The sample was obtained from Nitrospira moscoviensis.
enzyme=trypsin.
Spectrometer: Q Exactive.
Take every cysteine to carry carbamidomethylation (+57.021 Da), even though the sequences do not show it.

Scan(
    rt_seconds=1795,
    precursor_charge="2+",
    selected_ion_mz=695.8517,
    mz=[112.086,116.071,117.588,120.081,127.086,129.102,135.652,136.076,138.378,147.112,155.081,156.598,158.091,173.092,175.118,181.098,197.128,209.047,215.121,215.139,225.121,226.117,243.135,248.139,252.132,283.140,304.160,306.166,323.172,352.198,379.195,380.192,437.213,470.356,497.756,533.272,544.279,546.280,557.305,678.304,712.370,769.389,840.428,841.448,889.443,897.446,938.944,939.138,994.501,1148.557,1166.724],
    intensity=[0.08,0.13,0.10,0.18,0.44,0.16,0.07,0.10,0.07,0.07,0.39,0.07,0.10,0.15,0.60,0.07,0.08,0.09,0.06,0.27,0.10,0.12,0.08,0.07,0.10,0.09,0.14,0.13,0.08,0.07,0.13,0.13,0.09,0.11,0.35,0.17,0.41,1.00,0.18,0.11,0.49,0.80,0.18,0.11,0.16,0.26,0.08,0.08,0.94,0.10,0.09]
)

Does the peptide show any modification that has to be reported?
None.

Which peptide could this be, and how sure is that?
EIGPPGAGPAPSQGR
Assignment confidence: secure, 99%
Other candidates: -

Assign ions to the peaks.
175.118: y(1) +R, 544.279: y(5), 712.370: y(7) +PA, 769.389: y(8) +G, 840.428: y(9) +A, 897.446: y(10) +G, 994.501: y(11) +P, 497.756: y(11) 2+, 546.280: y(12) 2+ +P, 243.135: b(2) +EI, 158.091: y(1)-NH3, 225.121: b(2)-H2O, 379.195: b(4)-H2O, 533.272: b(6)-H2O, 215.139: a(2), 127.086: internal-GP-CO, 155.081: internal-GP, 226.117: internal-PGA, 252.132: internal-GPP, 283.140: internal-PGAG, 323.172: internal-PPGA, 380.192: internal-PPGAG, 112.086: imm(R-NH3)

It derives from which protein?
Lipoprotein (NITMOv2_2731, A0A0K2GDW1), residues 45 to 59.

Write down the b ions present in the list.
b2.

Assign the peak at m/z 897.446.
Ion: y(10). m/z: 897.446. Corresponds to the last 10 residues (GAGPAPSQGR), charge 1+.

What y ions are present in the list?
y1, y5, y7, y8, y9, y10, y11 and y12.